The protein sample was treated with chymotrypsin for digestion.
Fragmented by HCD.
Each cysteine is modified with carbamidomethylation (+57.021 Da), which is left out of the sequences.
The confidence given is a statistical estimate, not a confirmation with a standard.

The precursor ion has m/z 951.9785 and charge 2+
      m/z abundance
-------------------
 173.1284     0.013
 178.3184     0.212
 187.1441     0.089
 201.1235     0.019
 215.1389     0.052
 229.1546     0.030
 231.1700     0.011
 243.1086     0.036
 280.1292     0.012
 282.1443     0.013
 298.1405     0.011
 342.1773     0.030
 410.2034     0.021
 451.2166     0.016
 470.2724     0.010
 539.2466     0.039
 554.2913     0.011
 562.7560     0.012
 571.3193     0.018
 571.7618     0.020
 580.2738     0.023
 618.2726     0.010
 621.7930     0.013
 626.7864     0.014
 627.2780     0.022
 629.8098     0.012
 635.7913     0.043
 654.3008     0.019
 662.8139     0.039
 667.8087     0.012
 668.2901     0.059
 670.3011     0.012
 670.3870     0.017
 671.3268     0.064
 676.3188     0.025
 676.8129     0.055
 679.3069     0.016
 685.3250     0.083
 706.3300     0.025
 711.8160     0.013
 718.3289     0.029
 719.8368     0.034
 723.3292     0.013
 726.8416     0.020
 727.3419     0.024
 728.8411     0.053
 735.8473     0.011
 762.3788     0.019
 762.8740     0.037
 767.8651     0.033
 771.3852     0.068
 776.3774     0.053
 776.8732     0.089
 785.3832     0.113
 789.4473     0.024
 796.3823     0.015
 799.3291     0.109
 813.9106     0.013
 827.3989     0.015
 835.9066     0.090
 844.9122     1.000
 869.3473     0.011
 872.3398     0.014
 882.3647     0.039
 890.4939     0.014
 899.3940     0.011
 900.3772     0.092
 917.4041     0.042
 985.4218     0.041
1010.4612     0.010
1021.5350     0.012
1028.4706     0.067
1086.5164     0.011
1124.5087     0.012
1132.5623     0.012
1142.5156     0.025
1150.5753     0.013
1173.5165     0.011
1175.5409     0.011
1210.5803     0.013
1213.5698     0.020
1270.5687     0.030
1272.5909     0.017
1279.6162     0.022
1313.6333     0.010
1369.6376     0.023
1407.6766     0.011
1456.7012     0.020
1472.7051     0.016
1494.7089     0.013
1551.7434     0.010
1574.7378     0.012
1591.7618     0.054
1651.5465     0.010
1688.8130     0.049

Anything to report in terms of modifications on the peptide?
Negative.

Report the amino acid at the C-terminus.
Threonine, i.e. T.

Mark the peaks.
  844.9122 y15++
  835.9066 b15++
  187.1441 a2
  668.2901 int. PPSQEE
  1591.7618 y14
  215.1389 b2
  1688.8130 y15
  539.2466 int. PPSQE
  342.1773 int. NQV
  789.4473 y7
  1279.6162 y11
  410.2034 int. PPSQ
  827.3989 b15-NH3++
  796.3823 y14++
  890.4939 y8
  1494.7089 y13
  1150.5753 y10
  282.1443 int. PPS
  1574.7378 y14-NH3
  1132.5623 y10-H2O
  1021.5350 y9
  1407.6766 y12
  470.2724 int. KNQV

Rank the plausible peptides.
TLPPSQEEMTKNQVSLT [confident, 99%]

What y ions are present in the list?
y7, y8, y9, y10, y11, y12, y13, y14 and y15.

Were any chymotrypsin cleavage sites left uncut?
1; cleavage was missed after L16.

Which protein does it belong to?
Immunoglobulin heavy constant gamma 4 (IGHG4, P01861), residues 230 to 246.

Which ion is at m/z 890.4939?
Peak at m/z 890.4939, assigned y8: the last 8 residues (TKNQVSLT), charge 1+.